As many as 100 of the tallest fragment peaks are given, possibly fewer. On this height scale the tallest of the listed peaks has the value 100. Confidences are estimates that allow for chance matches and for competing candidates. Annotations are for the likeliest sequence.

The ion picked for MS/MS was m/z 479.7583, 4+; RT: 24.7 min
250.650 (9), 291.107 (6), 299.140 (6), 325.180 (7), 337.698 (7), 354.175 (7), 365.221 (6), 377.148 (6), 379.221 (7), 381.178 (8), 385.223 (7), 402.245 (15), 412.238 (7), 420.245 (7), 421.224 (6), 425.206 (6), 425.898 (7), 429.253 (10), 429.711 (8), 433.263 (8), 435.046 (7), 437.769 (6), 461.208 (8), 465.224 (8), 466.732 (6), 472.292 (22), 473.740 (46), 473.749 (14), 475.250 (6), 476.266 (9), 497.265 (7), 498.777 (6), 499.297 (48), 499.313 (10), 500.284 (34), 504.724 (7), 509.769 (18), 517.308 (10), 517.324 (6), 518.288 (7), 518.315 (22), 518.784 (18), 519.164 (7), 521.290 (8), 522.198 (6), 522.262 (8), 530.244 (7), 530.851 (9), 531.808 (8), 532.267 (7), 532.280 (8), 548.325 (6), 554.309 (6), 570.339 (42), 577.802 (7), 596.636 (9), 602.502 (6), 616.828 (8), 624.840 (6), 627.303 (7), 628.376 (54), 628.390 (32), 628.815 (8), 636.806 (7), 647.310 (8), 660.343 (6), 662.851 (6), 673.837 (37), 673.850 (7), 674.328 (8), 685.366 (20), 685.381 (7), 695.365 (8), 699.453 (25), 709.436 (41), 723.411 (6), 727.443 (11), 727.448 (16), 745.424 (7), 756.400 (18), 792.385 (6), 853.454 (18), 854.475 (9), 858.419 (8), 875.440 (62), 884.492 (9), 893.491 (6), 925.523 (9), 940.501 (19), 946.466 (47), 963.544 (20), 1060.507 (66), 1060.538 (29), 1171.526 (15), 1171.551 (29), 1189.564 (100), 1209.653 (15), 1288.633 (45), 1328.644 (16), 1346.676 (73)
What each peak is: {"250.650": "b4(2+)", "354.175": "y6(2+)", "381.178": "y7-NH3(2+)", "385.223": "y3-NH3", "402.245": "y3", "429.711": "y8-NH3(2+)", "465.224": "y9-NH3(2+)", "472.292": "a4", "473.740": "y9(2+)", "475.250": "p-H2O(4+)", "499.297": "y4", "500.284": "b4", "521.290": "b9(2+)", "570.339": "y5", "628.376": "b5", "673.837": "b12(2+)", "699.453": "a6", "709.436": "b6-H2O", "727.448": "b6", "858.419": "y8-NH3", "875.440": "y8", "946.466": "y9", "1060.507": "y10", "1171.551": "y11-H2O", "1189.564": "y11", "1209.653": "b11", "1288.633": "y12", "1328.644": "b12-H2O", "1346.676": "b12"}
Match: IRTEKVENAPADAPNIR with a sodium ion in place of a proton (+21.982 Da); the site is not settled
How sure: good
Protein: DUF4377 domain-containing protein (D1632_13640, A0A3M7LC77) | Organism: Chryseobacterium nematophagum | Neutral mass: 1915.004 Da

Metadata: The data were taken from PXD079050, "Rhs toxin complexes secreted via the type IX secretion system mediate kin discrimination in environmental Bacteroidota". The sample material stems from Chryseobacterium nematophagum. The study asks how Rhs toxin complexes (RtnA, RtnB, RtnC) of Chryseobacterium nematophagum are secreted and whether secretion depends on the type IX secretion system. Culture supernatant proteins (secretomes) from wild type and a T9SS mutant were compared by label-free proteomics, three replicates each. Recorded for this sample: material: culture supernatant (secreted proteins); genotype: wild type; time: overnight culture; extract: TCA precipitation. Protein cleavage by trypsin. Source instrument: timsTOF HT.